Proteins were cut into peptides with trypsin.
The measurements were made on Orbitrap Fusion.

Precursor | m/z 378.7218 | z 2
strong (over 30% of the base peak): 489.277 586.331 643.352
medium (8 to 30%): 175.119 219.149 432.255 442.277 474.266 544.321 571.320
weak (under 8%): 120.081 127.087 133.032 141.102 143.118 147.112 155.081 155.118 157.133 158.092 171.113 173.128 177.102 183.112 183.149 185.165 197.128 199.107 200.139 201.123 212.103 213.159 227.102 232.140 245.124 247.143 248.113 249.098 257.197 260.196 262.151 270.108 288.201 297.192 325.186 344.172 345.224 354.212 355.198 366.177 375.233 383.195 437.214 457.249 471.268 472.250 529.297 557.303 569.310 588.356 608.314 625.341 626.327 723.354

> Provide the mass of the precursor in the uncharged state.
755.429 Da. Working: subtract the proton mass 1.00728 from the m/z, then multiply by 2.

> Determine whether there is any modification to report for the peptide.
No, none to report.

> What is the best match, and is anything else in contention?
LGPGGLSR (near certain)

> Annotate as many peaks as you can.
489.277 [y5]; 586.331 [y6]; 643.352 [y7]; 432.255 [y4]; 175.119 [y1]; 127.087 [GP-28 internal]; 173.128 [LS-28 internal]; 155.081 [GP internal]; 625.341 [y7-18]; 626.327 [y7-17]; 158.092 [y1-17]; 262.151 [y2]; 375.233 [y3]; 171.113 [b2]; 245.124 [y2-17]; 143.118 [a2]; 183.112 [LS-18 internal]; 472.250 [y5-17]; 212.103 [GPG internal]; 297.192 [a4]; 201.123 [LS internal]; 325.186 [b4]; 471.268 [y5-18]

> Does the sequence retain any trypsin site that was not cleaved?
None were missed.

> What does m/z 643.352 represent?
The ion at m/z 643.352 is y7, corresponding to the last 7 residues (GPGGLSR), charge 1+.

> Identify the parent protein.
DNA-directed RNA polymerase subunit beta (rpoB, A0A6N2SE57), residues 442 to 449.